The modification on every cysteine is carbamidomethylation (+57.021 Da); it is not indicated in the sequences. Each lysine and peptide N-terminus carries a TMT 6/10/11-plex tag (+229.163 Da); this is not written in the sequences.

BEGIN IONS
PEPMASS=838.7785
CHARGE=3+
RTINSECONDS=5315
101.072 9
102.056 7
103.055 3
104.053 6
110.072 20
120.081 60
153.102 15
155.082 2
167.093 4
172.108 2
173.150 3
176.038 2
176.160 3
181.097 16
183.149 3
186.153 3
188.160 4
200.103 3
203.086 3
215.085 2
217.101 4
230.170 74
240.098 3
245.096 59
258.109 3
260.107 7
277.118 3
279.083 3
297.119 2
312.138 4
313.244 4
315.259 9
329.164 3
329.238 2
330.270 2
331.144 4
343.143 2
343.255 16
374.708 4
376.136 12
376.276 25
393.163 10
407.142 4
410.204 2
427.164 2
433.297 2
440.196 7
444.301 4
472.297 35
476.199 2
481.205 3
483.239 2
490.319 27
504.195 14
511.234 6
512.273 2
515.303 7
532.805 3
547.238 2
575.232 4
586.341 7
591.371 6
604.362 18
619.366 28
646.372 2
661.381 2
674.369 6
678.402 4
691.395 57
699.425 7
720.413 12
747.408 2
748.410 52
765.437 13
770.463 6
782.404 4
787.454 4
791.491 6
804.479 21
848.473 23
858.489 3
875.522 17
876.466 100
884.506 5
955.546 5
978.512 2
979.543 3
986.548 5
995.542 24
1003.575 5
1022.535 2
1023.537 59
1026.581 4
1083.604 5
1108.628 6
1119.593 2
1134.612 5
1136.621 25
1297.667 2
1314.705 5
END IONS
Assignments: 101.072 [immonium Q]; 102.056 [immonium E]; 104.053 [immonium M]; 120.081 [immonium F]; 172.108 [internal QA-CO]; 200.103 [internal QA]; 217.101 [internal PM(+15.99)-CO]; 230.170 [cleaved tag]; 240.098 [internal EQ-H2O]; 245.096 [internal PM(+15.99)]; 258.109 [internal EQ]; 260.107 [internal MQ]; 277.118 [internal EF]; 279.083 [internal M(+15.99)M]; 315.259 [a1]; 331.144 [internal MQA]; 343.255 [b1]; 376.136 [internal PM(+15.99)M]; 376.276 [y1]; 407.142 [internal M(+15.99)MQ]; 444.301 [a2]; 472.297 [b2]; 490.319 [y2]; 504.195 [internal PM(+15.99)MQ]; 575.232 [internal PM(+15.99)MQA]; 591.371 [a3]; 604.362 [y3]; 619.366 [b3]; 674.369 [y4-NH3]; 691.395 [y4]; 720.413 [a4]; 748.410 [b4]; 787.454 [y5-NH3]; 804.479 [y5]; 848.473 [a5]; 858.489 [y6-NH3]; 875.522 [y6]; 876.466 [b5]; 986.548 [y7-NH3]; 995.542 [a6]; 1003.575 [y7]; 1023.537 [b6]; 1108.628 [a7]; 1119.593 [b7-NH3]; 1134.612 [y8]; 1136.621 [b7]; 1314.705 [y10-CH4SO]
Best hit: IEFEQFLPM(+15.99)MQAISNNK, 95%
Mods: oxidation on M9
Mass error: +2.9 ppm
Share of listed intensity explained: 79%
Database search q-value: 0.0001
Protein: Myosin light chain 1/3, skeletal muscle isoform (Myl1, P05977)
Position in protein: 102-118
Observed mass: 2513.314 Da

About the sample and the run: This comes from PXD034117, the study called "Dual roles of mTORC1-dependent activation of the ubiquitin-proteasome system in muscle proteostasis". Species of origin: Mus musculus. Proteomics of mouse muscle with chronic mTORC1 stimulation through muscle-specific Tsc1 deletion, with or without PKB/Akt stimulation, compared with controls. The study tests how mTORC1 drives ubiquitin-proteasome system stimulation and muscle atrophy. The sample: material: skeletal muscle. Proteolysis: trypsin. Data acquired on Q Exactive HF.